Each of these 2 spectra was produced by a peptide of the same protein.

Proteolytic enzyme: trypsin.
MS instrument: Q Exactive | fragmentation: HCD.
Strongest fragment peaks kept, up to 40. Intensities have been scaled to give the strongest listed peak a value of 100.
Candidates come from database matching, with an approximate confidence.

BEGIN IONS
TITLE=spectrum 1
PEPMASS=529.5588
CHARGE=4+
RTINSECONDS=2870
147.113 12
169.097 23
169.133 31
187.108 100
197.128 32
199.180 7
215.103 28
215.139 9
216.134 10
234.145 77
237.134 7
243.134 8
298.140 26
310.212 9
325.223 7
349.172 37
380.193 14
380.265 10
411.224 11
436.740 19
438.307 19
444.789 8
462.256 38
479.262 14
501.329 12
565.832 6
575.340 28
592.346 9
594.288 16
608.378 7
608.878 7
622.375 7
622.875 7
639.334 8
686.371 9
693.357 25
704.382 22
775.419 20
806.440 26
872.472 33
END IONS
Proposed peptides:
* DVIEHVIKPVIPAELLDSK (confidence 0.99)
Labelled peaks:
mz,ion
147.113,y1
169.097,internal PA
169.133,internal PV-CO
187.108,a2
197.128,internal PV
215.103,b2
215.139,internal IE-CO
216.134,y2-H2O
234.145,y2
237.134,internal HV
243.134,internal IE
298.140,internal PAE
310.212,internal PVI
325.223,internal KPV
349.172,y3
380.193,internal IEH
411.224,internal IPAE
436.740,y8(2+)
438.307,internal VIKP
462.256,y4
479.262,internal VIEH
565.832,b10(2+)
575.340,y5
594.288,b5
622.375,b11(2+)
622.875,b11(2+) iso1
639.334,internal PAELLD
686.371,y6-H2O
693.357,b6
704.382,y6
775.419,y7
806.440,b7
872.472,y8

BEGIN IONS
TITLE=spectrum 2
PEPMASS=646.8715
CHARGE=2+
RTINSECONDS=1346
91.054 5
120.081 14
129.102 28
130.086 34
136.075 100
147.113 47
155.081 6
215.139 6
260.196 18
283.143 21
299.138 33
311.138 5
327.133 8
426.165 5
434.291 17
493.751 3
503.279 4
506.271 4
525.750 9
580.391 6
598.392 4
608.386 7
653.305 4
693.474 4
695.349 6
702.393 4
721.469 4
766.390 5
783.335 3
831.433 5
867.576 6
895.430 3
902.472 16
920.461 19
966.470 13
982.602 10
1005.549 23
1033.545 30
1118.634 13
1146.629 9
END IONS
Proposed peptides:
* YFDLRPAGIIK (confidence 0.99)
Labelled peaks:
mz,ion
120.081,immonium F
129.102,y1-H2O
130.086,y1-NH3
136.075,immonium Y
147.113,y1
260.196,y2
283.143,a2
311.138,b2
426.165,b3
434.291,y8(2+)
598.392,y6
695.349,b5
867.576,y8
920.461,b8
982.602,y9
1005.549,a9
1033.545,b9
1118.634,a10
1146.629,b10

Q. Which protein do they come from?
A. S-adenosylmethionine synthase (metK, A3DHM4, Acetivibrio thermocellus).

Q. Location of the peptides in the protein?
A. DVIEHVIKPVIPAELLDSK (213-231), YFDLRPAGIIK (344-354).

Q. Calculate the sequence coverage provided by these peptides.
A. 30 of 397 residues covered (8%).